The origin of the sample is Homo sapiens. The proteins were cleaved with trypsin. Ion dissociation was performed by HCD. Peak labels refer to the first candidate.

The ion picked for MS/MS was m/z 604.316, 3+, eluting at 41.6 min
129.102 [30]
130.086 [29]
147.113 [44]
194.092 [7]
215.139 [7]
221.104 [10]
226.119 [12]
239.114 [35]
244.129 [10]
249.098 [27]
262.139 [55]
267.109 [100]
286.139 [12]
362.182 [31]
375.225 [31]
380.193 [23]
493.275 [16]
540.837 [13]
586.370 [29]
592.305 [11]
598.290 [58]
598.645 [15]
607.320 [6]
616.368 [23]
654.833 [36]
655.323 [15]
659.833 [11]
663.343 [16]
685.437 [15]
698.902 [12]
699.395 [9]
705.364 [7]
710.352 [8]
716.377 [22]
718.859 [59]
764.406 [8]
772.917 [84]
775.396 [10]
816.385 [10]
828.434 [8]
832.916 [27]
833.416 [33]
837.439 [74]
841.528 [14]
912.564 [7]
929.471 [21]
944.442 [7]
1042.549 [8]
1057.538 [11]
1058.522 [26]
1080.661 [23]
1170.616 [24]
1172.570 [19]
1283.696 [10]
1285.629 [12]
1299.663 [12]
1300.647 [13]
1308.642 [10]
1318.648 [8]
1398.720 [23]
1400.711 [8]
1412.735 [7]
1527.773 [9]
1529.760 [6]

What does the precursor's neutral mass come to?
The m/z less the proton mass (1.00728), all multiplied by 3, is 1809.926 Da.

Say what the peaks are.
  147.113 y1
  262.139 y2
  375.225 y3
  616.368 y5
  1318.648 y11
  659.833 y11++
  716.377 y12++
  772.917 y13++
  837.439 y14++
  267.109 b2
  380.193 b3
  493.275 b4
  607.320 b5
  598.290 b10++
  1308.642 b11
  654.833 b11++
  718.859 b12++
  775.396 b13++
  832.916 b14++
  129.102 y1-H2O
  130.086 y1-NH3
  244.129 y2-H2O
  1300.647 y11-H2O
  764.406 y13-NH3++
  828.434 y14-H2O++
  249.098 b2-H2O
  362.182 b3-H2O
  710.352 b12-NH3++
  239.114 a2
  598.645 prec-NH3+++
  833.416 b14++ 13C

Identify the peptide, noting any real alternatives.
#1 HELLNSTREDLQLDK (prob. 99%)

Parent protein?
General transcription factor II-I (GTF2I, P78347), residues 436 to 450.